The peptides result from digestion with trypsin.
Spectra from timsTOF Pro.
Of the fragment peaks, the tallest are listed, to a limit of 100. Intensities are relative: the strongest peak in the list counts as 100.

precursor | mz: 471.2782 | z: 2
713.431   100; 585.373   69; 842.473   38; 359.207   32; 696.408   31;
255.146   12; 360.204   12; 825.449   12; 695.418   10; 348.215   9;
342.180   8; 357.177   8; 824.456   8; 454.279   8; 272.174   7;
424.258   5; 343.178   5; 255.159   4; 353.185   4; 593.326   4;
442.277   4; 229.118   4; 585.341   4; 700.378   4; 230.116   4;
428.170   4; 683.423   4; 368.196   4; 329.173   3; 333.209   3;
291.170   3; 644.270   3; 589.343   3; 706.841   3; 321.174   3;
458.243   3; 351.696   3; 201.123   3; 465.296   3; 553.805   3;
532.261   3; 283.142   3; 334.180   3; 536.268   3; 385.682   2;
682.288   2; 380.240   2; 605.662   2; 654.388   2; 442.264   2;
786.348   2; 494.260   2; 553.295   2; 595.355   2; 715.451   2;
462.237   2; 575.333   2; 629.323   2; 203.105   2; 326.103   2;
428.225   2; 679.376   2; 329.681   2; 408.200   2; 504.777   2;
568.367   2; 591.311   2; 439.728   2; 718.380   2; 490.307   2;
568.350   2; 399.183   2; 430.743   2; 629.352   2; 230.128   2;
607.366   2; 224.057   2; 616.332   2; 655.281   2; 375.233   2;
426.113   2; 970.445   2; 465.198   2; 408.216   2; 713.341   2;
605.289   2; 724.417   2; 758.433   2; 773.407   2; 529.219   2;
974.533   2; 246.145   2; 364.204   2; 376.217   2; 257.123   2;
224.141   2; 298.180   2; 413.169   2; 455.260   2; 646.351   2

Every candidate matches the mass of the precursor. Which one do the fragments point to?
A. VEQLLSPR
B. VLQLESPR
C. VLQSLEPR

Final answer: A, VEQLLSPR.

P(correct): 99%
Peak annotations:
  201.123 a2
  229.118 b2
  255.146 y2-NH3
  272.174 y2
  342.180 y3-NH3
  348.215 y6-H2O^2+
  357.177 b3
  359.207 y3
  442.264 internal-QLLS
  454.279 y4-H2O
  455.260 y4-NH3
  568.350 y5-NH3
  585.373 y5
  695.418 y6-H2O
  696.408 y6-NH3
  713.431 y6
  824.456 y7-H2O
  825.449 y7-NH3
  842.473 y7